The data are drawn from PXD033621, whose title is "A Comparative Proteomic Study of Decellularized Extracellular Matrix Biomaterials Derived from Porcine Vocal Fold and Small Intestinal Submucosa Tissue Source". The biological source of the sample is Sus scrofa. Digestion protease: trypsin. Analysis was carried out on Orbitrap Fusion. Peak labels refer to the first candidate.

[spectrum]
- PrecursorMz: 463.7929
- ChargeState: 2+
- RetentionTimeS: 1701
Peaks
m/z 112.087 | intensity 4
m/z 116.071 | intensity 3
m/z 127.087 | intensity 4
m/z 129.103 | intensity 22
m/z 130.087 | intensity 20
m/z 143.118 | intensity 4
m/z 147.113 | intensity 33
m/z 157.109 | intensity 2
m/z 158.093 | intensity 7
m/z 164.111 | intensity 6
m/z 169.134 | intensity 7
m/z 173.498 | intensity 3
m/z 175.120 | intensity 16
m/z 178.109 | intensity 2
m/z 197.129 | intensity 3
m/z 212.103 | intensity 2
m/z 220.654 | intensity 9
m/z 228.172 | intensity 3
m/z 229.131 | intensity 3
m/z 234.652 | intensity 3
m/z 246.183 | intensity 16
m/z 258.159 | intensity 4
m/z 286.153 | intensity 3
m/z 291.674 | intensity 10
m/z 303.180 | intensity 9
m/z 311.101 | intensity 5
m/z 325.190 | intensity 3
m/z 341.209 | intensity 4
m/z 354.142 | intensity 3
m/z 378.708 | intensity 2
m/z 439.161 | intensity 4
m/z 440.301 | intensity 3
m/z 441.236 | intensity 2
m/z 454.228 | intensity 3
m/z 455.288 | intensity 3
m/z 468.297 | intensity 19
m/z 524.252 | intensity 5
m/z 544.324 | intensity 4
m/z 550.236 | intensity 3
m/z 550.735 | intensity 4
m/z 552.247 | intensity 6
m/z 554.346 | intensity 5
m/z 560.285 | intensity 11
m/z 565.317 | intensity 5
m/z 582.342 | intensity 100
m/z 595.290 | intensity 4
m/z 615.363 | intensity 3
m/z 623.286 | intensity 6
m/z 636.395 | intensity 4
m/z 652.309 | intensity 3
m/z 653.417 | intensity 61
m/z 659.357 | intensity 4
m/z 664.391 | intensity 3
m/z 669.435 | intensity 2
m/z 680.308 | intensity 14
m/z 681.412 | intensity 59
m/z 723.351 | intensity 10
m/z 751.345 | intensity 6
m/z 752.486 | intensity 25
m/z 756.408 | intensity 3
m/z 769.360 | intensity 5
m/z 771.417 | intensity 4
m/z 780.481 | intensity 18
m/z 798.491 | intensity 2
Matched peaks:
y1 147.113
y2 246.183
y6 669.435
b2 258.159
b4 468.297
b4^2+ 234.652
b5 582.342
b5^2+ 291.674
b6 681.412
b6^2+ 341.209
b7 780.481
y1-H2O 129.103
y1-NH3 130.087
y2-H2O 228.172
b5-NH3 565.317
b6-NH3 664.391
a4 440.301
a5 554.346
a6 653.417
a7 752.486
p-NH3^2+ 455.288
int PIN 325.190
imm R-NH3 112.087
Assignment: RTPINVVK (99%)
Modified residues: none; Calculated mass: 925.5709 Da; Share of listed intensity explained: 67%